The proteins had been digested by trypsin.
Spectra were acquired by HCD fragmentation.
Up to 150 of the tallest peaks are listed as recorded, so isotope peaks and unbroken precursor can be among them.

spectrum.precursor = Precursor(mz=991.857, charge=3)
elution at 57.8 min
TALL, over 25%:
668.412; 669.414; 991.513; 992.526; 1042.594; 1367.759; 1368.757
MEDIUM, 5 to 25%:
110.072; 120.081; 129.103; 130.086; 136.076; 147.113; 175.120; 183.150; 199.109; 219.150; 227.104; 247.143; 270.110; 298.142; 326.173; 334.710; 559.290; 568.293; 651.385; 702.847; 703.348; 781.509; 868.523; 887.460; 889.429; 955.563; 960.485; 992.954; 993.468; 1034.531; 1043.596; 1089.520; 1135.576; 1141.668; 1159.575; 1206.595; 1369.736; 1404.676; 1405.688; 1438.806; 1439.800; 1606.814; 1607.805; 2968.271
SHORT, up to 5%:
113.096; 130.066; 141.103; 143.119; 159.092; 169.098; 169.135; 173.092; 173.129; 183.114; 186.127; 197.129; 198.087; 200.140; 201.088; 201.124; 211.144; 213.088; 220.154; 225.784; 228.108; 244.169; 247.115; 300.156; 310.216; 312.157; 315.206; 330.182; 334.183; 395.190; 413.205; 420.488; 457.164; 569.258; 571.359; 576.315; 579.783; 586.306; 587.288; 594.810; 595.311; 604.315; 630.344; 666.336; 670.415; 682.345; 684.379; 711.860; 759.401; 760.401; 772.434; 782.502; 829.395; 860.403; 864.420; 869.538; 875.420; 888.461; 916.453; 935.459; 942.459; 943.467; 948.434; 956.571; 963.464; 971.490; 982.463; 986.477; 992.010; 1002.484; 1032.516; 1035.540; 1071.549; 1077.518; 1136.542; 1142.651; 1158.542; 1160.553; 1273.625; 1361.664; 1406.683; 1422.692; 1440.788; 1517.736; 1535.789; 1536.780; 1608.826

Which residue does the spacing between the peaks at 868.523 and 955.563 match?
The two peaks differ by 87.040; this matches serine (S), residue mass 87.032.

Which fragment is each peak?
120.081 is immonium F | 141.103 is internal-AP-CO | 169.098 is internal-AP | 169.135 is internal-PV-CO | 173.092 is internal-TA | 173.129 is internal-SI-CO | 175.120 is y1 | 183.114 is internal-SI-H2O | 183.150 is internal-IP-CO | 197.129 is internal-PV | 199.109 is internal-PE-CO | 201.088 is internal-AE | 201.124 is internal-SI | 211.144 is internal-IP | 219.150 is a2 | 220.154 is a2+i | 227.104 is internal-PE | 228.108 is internal-PE+i | 247.143 is b2 | 298.142 is internal-APE | 312.157 is internal-PVD | 326.173 is internal-PEV | 334.183 is b3 | 334.710 is y6²⁺ | 413.205 is internal-PEVS | 559.290 is b6-NH3 | 568.293 is b11²⁺ | 571.359 is y5 | 576.315 is b6 | 594.810 is b12-H2O²⁺ | 595.311 is b12-H2O²⁺+i | 651.385 is y6-NH3 | 668.412 is y6 | 669.414 is y6+i | 670.415 is y6+2i | 684.379 is y13²⁺ | 702.847 is b14-H2O²⁺ | 703.348 is b14-H2O²⁺+i | 711.860 is b14²⁺ | 759.401 is b15-H2O²⁺ | 772.434 is b8 | 781.509 is y7 | 868.523 is y8 | 887.460 is b9 | 888.461 is b9+i | 955.563 is y9 | 956.571 is y9+i | 1034.531 is b10 | 1035.540 is b10+i | 1042.594 is y10 | 1043.596 is y10+i | 1135.576 is b11 | 1141.668 is y11 | 1206.595 is b12 | 1367.759 is y13 | 1368.757 is y13+i | 1404.676 is b14-H2O | 1405.688 is b14-H2O+i | 1406.683 is b14-H2O+2i | 1422.692 is b14 | 1438.806 is y14 | 1439.800 is y14+i | 1517.736 is b15-H2O | 1535.789 is b15 | 1536.780 is b15+i | 1606.814 is b16 | 1607.805 is b16+i

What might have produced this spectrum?
VFSGGKPVDFTAESIAPEVSSSIPPSLVR (0.99)

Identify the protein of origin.
Glycine cleavage system P protein (LOC123070375, A0A9R1JUM5), residues 499 to 527 (not unique: other genes encoding it, 1).

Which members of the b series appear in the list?
b2, b3, b6, b8, b9, b10, b11, b12, b14, b15 and b16.